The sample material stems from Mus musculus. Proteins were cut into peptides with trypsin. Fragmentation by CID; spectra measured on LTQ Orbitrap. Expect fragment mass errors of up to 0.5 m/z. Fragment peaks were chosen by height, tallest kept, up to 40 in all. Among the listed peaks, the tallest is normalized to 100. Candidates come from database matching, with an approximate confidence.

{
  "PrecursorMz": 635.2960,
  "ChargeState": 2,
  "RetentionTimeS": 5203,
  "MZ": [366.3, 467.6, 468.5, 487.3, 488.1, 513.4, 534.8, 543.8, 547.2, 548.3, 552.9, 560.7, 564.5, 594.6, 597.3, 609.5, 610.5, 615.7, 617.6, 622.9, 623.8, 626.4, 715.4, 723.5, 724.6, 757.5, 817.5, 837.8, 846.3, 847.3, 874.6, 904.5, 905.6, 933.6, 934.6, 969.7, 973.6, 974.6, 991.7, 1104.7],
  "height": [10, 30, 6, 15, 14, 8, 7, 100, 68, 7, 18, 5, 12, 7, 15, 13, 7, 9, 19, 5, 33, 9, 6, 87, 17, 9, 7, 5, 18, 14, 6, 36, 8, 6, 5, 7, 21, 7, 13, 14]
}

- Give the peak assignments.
  366.3 = y3 +SLF, 513.4 = y4 +F, 723.5 = y6 +PL, 547.2 = b5, 757.5 = b7 +PL, 904.5 = b8 +F, 1104.7 = b10 +SL, 973.6 = b9-H2O, 548.3 = b5 isotope, 724.6 = y6 isotope, 905.6 = b8 isotope, 974.6 = b9-H2O isotope

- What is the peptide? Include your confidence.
  EC(cam)AGEPLFSLF (confidence 0.99)

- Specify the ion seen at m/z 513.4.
  mz=513.4; ion=y4; description=the last 4 residues (FSLF), charge 1+

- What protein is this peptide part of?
  Plexin-A4 (Plxna4, Q80UG2), residues 1451 to 1461.